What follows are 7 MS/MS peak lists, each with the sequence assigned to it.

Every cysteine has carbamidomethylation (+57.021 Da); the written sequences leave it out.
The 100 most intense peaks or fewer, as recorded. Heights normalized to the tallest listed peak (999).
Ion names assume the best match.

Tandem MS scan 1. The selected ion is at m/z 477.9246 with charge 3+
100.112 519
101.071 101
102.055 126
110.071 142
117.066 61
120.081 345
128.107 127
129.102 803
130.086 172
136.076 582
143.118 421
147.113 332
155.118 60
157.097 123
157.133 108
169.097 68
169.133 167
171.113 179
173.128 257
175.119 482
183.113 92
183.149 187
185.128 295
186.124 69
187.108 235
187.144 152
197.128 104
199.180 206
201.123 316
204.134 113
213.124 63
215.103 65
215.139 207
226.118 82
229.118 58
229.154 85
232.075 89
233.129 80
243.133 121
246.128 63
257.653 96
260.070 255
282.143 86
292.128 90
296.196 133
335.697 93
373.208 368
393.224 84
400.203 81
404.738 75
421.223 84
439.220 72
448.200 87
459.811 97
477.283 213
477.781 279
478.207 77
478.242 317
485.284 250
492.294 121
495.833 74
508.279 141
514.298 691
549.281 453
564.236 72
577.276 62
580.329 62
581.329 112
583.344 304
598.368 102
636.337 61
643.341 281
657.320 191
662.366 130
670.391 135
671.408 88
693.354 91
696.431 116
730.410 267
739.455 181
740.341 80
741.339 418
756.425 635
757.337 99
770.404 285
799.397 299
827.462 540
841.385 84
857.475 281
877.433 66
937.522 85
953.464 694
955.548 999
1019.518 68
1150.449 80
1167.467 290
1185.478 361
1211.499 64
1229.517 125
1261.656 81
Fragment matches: 175.119 y1, 421.223 y3, 549.281 y4, 662.366 y5, 1019.518 y8, 1261.656 y10, 171.113 b2, 657.320 b6, 770.404 b7, 485.284 y4-CH4SO, 598.368 y5-CH4SO, 143.118 a2, 101.071 imm Q, 102.055 imm E
Putative peptide: AVNKDELLQM[Oxidation]VR - very likely, 90%
Calculated mass: 1430.7551 Da | Matched intensity: 15% | Bond coverage: 7 of 11 | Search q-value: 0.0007

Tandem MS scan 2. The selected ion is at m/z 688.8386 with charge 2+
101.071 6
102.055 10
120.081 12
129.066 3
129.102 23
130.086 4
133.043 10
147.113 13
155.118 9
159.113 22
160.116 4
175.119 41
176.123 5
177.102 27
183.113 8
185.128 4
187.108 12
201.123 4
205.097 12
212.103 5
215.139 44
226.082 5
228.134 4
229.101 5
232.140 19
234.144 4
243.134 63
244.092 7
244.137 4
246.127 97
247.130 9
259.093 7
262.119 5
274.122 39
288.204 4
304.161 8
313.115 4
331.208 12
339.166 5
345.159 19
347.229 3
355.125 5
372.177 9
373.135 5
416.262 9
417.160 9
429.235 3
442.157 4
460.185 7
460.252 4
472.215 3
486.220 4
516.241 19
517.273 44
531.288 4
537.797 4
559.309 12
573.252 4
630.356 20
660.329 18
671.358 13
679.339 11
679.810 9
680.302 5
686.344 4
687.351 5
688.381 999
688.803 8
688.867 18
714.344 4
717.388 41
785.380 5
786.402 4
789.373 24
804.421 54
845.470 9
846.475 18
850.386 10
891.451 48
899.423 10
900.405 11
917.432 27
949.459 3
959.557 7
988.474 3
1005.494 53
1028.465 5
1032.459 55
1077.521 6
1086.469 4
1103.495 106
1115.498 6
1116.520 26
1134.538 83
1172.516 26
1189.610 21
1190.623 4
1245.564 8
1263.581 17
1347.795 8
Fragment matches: 175.119 y1, 232.140 y2, 331.208 y3, 460.252 y4, 517.273 y5, 630.356 y6, 717.388 y7, 804.421 y8, 891.451 y9, 1005.494 y10, 1134.538 y11, 1263.581 y12, 243.134 b2, 372.177 b3, 486.220 b4, 573.252 b5, 988.474 y10-NH3, 1116.520 y11-H2O, 1245.564 y12-H2O, 215.139 a2, 183.113 int. SL-H2O, 201.123 int. SL, 226.082 int. EN-H2O, 244.092 int. EN, 259.093 int. EE, 355.125 int. EEN-H2O, 373.135 int. EEN, 102.055 imm E, 176.123 y1 M+1, 244.137 b2 M+1
Putative peptide: IEENSSSLGEVGR - near certain, 99%
Calculated mass: 1375.6579 Da | Matched intensity: 26% | Bond coverage: 12 of 12 | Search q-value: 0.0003

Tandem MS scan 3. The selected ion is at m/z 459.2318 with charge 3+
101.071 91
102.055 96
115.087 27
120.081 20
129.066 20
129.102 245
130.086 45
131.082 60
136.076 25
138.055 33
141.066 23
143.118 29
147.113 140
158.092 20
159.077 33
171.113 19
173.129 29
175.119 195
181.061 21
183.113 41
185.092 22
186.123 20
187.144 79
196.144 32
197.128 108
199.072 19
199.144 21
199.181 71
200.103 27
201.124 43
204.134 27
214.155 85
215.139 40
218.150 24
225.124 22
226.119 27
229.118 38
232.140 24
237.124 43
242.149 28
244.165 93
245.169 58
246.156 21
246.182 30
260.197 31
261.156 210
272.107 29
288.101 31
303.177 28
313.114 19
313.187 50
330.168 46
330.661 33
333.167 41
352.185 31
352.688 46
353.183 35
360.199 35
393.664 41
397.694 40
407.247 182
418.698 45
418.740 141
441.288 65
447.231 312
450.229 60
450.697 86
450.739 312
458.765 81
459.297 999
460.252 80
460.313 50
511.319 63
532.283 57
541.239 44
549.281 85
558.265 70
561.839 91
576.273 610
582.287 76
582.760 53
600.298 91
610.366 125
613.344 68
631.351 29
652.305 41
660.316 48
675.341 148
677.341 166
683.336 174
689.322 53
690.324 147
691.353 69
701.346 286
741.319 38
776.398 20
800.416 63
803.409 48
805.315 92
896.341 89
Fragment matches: 175.119 y1, 246.156 y2, 360.199 y3, 447.231 y4, 576.273 y5, 675.341 y6, 600.298 b6, 701.346 b7, 800.416 b8, 158.092 y1-NH3, 558.265 y5-H2O, 582.287 b6-H2O, 683.336 b7-H2O, 313.187 a3, 330.168 int. TVE, 102.055 imm E
Putative peptide: KPDGTTTVESNAR - near certain, 99%
Calculated mass: 1374.6739 Da | Matched intensity: 28% | Bond coverage: 7 of 12 | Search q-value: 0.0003

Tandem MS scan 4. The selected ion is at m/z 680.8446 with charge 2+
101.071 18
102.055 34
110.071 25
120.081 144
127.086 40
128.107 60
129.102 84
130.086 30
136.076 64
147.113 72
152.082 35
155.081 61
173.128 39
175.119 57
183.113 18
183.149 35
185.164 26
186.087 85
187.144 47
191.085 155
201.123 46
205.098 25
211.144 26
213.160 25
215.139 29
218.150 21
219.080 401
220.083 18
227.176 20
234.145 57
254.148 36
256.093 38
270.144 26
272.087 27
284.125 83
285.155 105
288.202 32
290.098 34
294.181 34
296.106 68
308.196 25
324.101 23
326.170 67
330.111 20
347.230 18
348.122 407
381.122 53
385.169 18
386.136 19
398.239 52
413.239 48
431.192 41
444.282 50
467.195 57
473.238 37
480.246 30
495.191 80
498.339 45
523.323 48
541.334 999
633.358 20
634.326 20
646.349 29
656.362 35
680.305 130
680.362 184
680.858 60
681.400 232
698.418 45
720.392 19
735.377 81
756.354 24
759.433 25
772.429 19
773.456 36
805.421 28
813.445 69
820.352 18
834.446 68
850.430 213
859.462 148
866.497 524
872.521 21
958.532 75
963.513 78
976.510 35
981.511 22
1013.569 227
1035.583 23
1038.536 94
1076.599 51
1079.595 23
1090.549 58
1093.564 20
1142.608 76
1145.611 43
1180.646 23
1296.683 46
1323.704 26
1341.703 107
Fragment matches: 147.113 y1, 234.145 y2, 347.230 y3, 444.282 y4, 541.334 y5, 656.362 y6, 866.497 y8, 1013.569 y9, 1142.608 y10, 219.080 b2, 348.122 b3, 495.191 b4, 820.352 b7, 129.102 y1-H2O, 130.086 y1-NH3, 523.323 y5-H2O, 155.081 b2-CH4SO, 284.125 b3-CH4SO, 330.111 b3-H2O, 431.192 b4-CH4SO, 756.354 b7-CH4SO, 191.085 a2, 467.195 a4, 173.128 int. LS-CO, 183.113 int. LS-H2O, 183.149 int. PL-CO, 201.123 int. LS, 211.144 int. PL, 308.196 int. PPL, 326.170 int. PLD, 473.238 int. FPLD, 633.358 int. PLDPPL, 102.055 imm E, 120.081 imm F, 220.083 b2 M+1
Putative peptide: M[Oxidation]AEFPLDPPLSK - near certain, 99%
Calculated mass: 1359.6744 Da | Matched intensity: 54% | Bond coverage: 9 of 11 | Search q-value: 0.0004

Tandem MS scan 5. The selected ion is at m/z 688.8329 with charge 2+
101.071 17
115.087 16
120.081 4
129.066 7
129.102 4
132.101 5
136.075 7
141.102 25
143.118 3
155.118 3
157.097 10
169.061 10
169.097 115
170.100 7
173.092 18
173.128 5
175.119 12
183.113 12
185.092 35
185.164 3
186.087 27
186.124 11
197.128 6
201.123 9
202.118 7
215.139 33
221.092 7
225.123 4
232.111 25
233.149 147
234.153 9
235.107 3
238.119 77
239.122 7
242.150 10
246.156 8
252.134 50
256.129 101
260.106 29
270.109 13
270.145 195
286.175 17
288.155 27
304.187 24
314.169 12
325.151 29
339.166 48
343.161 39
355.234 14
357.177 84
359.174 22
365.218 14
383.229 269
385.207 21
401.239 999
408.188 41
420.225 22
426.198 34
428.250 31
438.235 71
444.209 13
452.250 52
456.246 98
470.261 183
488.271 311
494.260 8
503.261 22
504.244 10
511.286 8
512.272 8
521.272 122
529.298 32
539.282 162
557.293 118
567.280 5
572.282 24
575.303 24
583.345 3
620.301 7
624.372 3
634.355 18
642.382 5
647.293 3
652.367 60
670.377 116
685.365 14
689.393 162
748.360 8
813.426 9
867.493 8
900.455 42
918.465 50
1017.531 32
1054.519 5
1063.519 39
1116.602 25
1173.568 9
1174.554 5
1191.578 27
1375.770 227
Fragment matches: 175.119 y1, 246.156 y2, 572.282 y4, 685.365 y5, 813.426 y6, 900.455 y7, 1063.519 y8, 1191.578 y9, 186.087 b2, 1173.568 y9-H2O, 1174.554 y9-NH3, 169.061 b2-NH3, 101.071 imm Q, 136.075 imm Y
Putative peptide: GQQYSQIYYAR - very likely, 90%
Calculated mass: 1375.6521 Da | Matched intensity: 5% | Bond coverage: 8 of 10 | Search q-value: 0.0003

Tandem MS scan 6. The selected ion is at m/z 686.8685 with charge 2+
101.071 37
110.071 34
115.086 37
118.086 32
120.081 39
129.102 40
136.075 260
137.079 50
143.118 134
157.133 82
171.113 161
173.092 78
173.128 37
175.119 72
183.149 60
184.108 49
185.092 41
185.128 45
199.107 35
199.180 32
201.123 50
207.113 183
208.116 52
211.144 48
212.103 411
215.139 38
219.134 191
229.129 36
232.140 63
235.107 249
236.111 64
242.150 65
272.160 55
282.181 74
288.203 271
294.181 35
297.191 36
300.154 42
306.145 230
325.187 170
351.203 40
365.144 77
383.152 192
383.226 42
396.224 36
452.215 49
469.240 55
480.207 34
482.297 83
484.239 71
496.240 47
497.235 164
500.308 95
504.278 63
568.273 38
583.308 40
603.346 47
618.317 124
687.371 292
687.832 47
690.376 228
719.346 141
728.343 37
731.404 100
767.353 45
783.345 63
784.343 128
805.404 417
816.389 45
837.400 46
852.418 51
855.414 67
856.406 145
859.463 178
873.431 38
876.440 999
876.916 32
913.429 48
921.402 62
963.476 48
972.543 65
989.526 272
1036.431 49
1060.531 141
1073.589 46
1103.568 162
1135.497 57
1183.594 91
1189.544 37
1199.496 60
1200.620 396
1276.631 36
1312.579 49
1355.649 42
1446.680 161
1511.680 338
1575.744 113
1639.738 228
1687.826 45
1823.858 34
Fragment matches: 118.086 y1, 219.134 y2, 500.308 y5, 972.543 y10, 1073.589 y11, 171.113 b2, 300.154 b3, 873.431 b9, 201.123 y2-H2O, 482.297 y5-H2O, 484.239 b5-H2O, 583.308 b6-H2O, 855.414 b9-H2O, 856.406 b9-NH3, 143.118 a2, 272.160 a3
Putative peptide: AVETTVNSAPIATV - very likely, 90%
Calculated mass: 1371.7246 Da | Matched intensity: 12% | Bond coverage: 6 of 13 | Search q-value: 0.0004

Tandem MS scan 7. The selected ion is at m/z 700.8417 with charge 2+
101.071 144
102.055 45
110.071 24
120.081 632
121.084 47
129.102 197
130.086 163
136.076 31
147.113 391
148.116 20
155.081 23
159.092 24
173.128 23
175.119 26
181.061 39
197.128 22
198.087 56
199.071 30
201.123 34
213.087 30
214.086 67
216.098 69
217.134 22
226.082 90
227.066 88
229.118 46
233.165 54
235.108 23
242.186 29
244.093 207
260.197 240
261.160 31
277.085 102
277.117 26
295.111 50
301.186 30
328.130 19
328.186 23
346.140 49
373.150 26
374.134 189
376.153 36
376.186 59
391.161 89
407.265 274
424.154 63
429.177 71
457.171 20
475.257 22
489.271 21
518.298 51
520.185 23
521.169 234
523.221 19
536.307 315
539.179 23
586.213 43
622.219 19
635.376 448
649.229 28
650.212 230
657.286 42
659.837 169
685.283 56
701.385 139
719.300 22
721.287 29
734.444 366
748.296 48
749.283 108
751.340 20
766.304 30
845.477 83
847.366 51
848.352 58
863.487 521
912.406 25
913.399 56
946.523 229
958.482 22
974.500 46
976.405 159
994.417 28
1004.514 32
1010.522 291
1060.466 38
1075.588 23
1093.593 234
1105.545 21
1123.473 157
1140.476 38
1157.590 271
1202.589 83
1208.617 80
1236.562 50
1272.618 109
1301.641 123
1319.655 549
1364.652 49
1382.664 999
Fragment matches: 147.113 y1, 260.197 y2, 407.265 y3, 536.307 y4, 635.376 y5, 734.444 y6, 863.487 y7, 1010.522 y8, 1157.590 y9, 1272.618 y10, 244.093 b2, 391.161 b3, 766.304 b6, 994.417 b8, 129.102 y1-H2O, 130.086 y1-NH3, 242.186 y2-H2O, 518.298 y4-H2O, 845.477 y7-H2O, 946.523 y8-CH4SO, 1093.593 y9-CH4SO, 1208.617 y10-CH4SO, 226.082 b2-H2O, 227.066 b2-NH3, 373.150 b3-H2O, 374.134 b3-NH3, 520.185 b4-H2O, 521.169 b4-NH3, 649.229 b5-H2O, 650.212 b5-NH3, 748.296 b6-H2O, 749.283 b6-NH3, 847.366 b7-H2O, 848.352 b7-NH3, 976.405 b8-H2O, 1123.473 b9-H2O, 1236.562 b10-H2O, 101.071 a1, 216.098 a2, 201.123 int. EV-CO, 229.118 int. EV, 233.165 int. FL-CO, 261.160 int. FL, 277.085 int. M[Oxidation]E, 277.117 int. EF, 295.111 int. FM[Oxidation], 328.186 int. EVV, 376.153 int. M[Oxidation]EV, 376.186 int. VEF, 424.154 int. FM[Oxidation]E, 475.257 int. VVEF, 489.271 int. VEFL, 523.221 int. FM[Oxidation]EV, 539.179 int. DFM[Oxidation]E, 102.055 imm E, 120.081 imm F, 121.084 imm F M+1, 148.116 y1 M+1
Putative peptide: QDFM[Oxidation]EVVEFLK - near certain, 99%
Calculated mass: 1399.6694 Da | Matched intensity: 70% | Bond coverage: 10 of 10 | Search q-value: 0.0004

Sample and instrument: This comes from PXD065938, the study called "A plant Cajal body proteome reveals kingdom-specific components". The biological material was derived from Nicotiana benthamiana. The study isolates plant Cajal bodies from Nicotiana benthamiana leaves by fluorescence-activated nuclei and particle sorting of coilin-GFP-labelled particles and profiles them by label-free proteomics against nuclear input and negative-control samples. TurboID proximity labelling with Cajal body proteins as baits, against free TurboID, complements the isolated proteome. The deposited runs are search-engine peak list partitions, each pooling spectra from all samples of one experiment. Proteolysis was carried out with trypsin. Fragment m/z values are singly charged equivalents where a charge could be assigned, and as recorded otherwise.